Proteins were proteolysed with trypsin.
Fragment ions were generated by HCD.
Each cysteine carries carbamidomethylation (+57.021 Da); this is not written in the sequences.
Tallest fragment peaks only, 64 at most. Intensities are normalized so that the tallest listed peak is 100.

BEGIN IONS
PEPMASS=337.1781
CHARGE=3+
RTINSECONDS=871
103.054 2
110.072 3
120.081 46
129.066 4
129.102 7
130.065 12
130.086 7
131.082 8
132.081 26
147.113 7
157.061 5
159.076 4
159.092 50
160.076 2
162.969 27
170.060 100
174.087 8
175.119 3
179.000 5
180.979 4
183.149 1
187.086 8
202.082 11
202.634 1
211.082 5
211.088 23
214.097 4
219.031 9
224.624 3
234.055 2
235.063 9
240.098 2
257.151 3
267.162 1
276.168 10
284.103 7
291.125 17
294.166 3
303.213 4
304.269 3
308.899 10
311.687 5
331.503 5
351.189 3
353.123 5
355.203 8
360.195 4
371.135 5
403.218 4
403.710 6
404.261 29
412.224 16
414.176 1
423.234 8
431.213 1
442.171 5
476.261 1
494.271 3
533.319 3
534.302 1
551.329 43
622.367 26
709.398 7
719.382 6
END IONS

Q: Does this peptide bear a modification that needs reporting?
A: Negative.

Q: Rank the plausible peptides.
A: WNSAFTRK
Probability: 0.99

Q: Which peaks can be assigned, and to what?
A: {"y(1)+": 147.113, "y(2)+": 303.213, "y(3)+": 404.261, "y(3)++": 202.634, "y(4)+": 551.329, "y(4)++": 276.168, "y(5)+": 622.367, "y(5)++": 311.687, "y(6)+": 709.398, "y(6)++": 355.203, "y(7)++": 412.224, "y(1)-H2O+": 129.102, "y(1)-NH3+": 130.086, "y(4)-H2O+": 533.319, "y(4)-NH3+": 534.302, "y(4)-H2O++": 267.162, "y(7)-H2O++": 403.218, "y(7)-NH3++": 403.710, "b(2)-NH3+": 284.103, "b(3)-NH3+": 371.135, "b(4)-NH3+": 442.171, "precursor-NH3+++": 331.503, "int(SA-CO)": 131.082, "int(SA)": 159.076, "int(NS-CO)": 174.087, "int(NS)": 202.082, "int(AFTR)": 476.261, "F immonium": 120.081, "W immonium": 159.092}

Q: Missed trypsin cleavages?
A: 1 skipped, after R7.